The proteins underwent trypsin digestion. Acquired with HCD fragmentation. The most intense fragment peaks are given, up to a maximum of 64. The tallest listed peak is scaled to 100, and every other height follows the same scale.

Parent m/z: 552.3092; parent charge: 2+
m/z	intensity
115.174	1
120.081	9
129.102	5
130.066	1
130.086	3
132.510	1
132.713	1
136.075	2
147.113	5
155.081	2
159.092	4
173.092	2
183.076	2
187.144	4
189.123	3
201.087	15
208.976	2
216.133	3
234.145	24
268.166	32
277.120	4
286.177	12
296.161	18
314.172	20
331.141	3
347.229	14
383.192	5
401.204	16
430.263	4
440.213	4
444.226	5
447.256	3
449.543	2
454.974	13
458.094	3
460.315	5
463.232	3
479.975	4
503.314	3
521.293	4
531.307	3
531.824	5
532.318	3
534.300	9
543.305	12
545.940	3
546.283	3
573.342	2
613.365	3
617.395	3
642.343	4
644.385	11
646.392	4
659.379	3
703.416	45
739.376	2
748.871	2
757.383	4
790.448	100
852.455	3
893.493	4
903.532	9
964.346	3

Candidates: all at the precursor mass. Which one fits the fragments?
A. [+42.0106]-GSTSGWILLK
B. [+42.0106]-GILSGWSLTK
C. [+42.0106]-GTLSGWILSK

Option: C; peptide: [+42.0106]-GTLSGWILSK. Matched fragment ions of the b and y series: 1 for A, 1 for B and 12 for C.

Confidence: 0.99
Peak identities: y1-H2O 129.102 | y1-NH3 130.086 | y1 147.113 | W immonium 159.092 | a2 173.092 | b2-H2O 183.076 | b2 201.087 | y2-H2O 216.133 | y2 234.145 | a3 286.177 | b3-H2O 296.161 | b3 314.172 | int(SGW) 331.141 | y3 347.229 | b4-H2O 383.192 | b4 401.204 | b5-H2O 440.213 | int(LSGW) 444.226 | y4 460.315 | p-H2O 2+ 543.305 | y5 646.392 | y6 703.416 | b7-H2O 739.376 | b7 757.383 | y7 790.448 | b8-H2O 852.455 | y8 903.532